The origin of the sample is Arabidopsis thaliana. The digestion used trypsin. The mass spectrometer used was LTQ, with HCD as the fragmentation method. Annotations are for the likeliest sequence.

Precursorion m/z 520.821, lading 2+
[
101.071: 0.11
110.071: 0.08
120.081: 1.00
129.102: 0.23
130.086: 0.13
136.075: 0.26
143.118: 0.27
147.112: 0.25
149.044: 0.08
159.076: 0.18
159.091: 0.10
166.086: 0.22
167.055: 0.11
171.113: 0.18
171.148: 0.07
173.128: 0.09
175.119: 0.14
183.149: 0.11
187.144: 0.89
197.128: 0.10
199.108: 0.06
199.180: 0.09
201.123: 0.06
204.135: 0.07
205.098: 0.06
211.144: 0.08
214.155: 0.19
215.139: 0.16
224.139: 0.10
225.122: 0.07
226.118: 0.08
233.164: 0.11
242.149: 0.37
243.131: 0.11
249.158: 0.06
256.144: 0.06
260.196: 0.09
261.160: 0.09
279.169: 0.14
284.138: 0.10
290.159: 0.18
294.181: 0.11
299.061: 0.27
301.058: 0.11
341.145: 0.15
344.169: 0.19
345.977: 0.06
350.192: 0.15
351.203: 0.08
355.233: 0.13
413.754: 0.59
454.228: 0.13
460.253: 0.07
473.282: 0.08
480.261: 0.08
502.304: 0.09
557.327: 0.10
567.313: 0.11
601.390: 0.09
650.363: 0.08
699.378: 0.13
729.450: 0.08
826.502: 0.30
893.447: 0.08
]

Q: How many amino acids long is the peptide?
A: The peptide has 9 residues.

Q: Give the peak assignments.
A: 187.14 -> a2 | 413.75 -> y7^2 | 826.50 -> y7 | 147.11 -> y1 | 129.10 -> y1-H2O | 215.14 -> b2 | 341.15 -> internal PQD | 130.09 -> y1-NH3 | 454.23 -> internal LPQD | 567.31 -> internal PQDIL | 101.07 -> Q immonium | 294.18 -> b3-H2O | 197.13 -> b2-H2O | 601.39 -> y5 | 260.20 -> y2 | 729.45 -> y6

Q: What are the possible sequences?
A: TLPQDILLK
Posterior probability: 99%

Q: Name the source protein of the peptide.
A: UDP-glucose:glycoprotein glucosyltransferase (UGGT, Q0WL80), residues 626 to 634 (not unique: other genes encoding it, 5).

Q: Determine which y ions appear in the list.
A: y1, y2, y5, y6 and y7.